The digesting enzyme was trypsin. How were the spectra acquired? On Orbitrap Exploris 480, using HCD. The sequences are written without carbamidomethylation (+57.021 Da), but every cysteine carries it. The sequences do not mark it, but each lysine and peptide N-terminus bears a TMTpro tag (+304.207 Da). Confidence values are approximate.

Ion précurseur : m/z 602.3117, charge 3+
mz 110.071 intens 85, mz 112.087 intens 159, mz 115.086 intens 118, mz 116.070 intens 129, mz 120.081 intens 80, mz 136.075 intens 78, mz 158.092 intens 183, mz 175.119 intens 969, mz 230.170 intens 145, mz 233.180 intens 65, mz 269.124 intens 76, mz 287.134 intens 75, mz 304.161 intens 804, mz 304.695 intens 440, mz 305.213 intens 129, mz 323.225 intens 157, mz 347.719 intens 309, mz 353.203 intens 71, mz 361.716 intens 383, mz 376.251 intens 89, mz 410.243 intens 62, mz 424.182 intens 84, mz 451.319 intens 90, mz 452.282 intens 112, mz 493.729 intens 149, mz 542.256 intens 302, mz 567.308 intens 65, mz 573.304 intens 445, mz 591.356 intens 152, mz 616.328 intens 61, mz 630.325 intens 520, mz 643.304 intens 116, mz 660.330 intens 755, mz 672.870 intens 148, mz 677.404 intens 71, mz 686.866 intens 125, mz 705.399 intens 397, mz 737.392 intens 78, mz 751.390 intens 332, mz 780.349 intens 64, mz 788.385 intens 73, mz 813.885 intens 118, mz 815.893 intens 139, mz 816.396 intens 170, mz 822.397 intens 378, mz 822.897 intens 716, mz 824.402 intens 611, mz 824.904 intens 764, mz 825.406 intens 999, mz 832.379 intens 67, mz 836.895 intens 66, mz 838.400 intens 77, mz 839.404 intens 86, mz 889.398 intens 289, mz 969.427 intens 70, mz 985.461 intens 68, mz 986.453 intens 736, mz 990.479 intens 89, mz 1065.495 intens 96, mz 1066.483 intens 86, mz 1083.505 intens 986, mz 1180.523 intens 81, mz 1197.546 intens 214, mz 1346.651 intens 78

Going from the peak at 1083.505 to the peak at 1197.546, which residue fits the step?
Gap 114.041: asparagine (N), residue mass 114.043.

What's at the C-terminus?
Arginine, R.

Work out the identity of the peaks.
[(1083.505, "y10"), (175.119, "y1"), (304.161, "y2"), (660.330, "y5"), (986.453, "y9"), (630.325, "b9^2"), (573.304, "b8^2"), (304.695, "b2^2"), (705.399, "b3-NH3"), (361.716, "b3^2"), (751.390, "b11^2"), (542.256, "y10^2"), (889.398, "y8"), (1197.546, "y11"), (158.092, "y1-NH3"), (112.087, "R-NH3 immonium"), (591.356, "b2-NH3"), (493.729, "y9^2"), (305.213, "cleaved tag"), (686.866, "b10^2"), (643.304, "y5-NH3"), (452.282, "b1"), (1065.495, "y10-H2O"), (1066.483, "y10-NH3"), (424.182, "int PPGGD"), (1180.523, "y11-NH3"), (120.081, "F immonium"), (287.134, "y2-NH3"), (353.203, "b3-NH3^2"), (969.427, "y9-NH3"), (832.379, "y7"), (410.243, "b4^2")]

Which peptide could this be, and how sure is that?
- FRNPPGGDNLEER, 99%